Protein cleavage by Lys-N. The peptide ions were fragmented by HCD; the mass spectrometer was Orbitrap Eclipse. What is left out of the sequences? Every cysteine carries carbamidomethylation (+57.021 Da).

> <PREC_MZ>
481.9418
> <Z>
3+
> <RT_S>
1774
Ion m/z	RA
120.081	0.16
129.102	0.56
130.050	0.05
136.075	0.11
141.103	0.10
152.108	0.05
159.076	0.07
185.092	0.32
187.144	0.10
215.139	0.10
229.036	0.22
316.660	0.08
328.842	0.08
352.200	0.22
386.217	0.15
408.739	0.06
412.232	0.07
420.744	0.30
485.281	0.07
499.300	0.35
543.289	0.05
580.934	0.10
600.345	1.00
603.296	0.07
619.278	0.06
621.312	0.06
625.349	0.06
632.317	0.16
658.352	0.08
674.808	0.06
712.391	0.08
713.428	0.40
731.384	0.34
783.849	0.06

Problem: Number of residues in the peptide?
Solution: Residues: 13.

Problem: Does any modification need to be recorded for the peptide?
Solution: None.

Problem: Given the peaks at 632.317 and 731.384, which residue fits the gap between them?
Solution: The residue matching the gap of 99.067 is valine (V), residue mass 99.068.

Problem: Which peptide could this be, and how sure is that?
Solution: KKGCTGVITLNRP
Certainty: high

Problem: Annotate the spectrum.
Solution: 129.10 (b2²⁺), 159.08 (int(TG)), 187.14 (int(IT-CO)), 215.14 (int(IT)), 316.66 (b6²⁺), 386.22 (y3), 485.28 (int(TLNR)), 499.30 (y4), 600.35 (y5), 632.32 (b6), 658.35 (y12²⁺), 713.43 (y6), 731.38 (b7)

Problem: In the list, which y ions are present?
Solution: y3, y4, y5, y6 and y12.

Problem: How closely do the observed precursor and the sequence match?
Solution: Against the calculated m/z of 481.9415, the error is +0.6 ppm.